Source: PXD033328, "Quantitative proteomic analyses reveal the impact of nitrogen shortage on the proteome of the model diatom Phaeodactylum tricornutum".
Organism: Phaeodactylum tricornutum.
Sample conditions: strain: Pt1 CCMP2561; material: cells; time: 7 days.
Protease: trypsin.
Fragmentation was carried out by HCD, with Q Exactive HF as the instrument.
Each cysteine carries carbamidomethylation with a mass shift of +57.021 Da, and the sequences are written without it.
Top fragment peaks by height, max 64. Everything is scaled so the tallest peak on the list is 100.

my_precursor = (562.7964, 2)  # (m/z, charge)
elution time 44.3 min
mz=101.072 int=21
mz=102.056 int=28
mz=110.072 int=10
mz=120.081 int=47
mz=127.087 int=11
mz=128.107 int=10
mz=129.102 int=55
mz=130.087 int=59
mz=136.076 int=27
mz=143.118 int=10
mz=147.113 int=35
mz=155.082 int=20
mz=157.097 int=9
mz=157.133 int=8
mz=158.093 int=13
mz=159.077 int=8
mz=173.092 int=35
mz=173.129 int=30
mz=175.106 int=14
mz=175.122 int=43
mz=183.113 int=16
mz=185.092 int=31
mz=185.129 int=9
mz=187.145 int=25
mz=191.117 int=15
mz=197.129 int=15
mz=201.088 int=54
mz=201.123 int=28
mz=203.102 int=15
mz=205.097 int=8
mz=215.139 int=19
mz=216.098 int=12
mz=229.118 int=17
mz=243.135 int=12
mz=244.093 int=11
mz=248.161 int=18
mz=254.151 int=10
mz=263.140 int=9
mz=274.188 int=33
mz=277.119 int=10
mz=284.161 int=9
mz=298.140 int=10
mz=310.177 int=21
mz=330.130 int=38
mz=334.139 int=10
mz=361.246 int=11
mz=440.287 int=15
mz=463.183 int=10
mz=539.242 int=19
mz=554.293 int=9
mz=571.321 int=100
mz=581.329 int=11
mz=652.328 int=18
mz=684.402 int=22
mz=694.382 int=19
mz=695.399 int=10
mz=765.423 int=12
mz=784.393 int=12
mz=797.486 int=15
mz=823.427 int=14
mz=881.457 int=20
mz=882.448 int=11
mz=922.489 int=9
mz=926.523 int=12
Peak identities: 102.056 -> E immonium, 120.081 -> F immonium, 129.102 -> y1-H2O, 130.087 -> y1-NH3, 147.113 -> y1, 175.106 -> a2, 185.092 -> b2-H2O, 203.102 -> b2, 248.161 -> y2, 284.161 -> b3-H2O, 310.177 -> y5-H2O 2+, 334.139 -> internal EGF, 361.246 -> y3, 463.183 -> internal EGFE, 694.382 -> y6, 823.427 -> y7, 922.489 -> y8
Candidate: TTVEGFEITK
Est. probability: 0.99
Molecular formula: C50H81N11O18 | Precursor error: +1.9 ppm | Bond coverage: 6 of 9 | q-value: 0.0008 | Source protein: glycine--tRNA ligase (PTTT1_LOCUS54083, A0A8J9SY75) | Location: 384-393 | Precursor neutral mass: 1123.578 Da | Order not fixed by the main ion series: G5-E7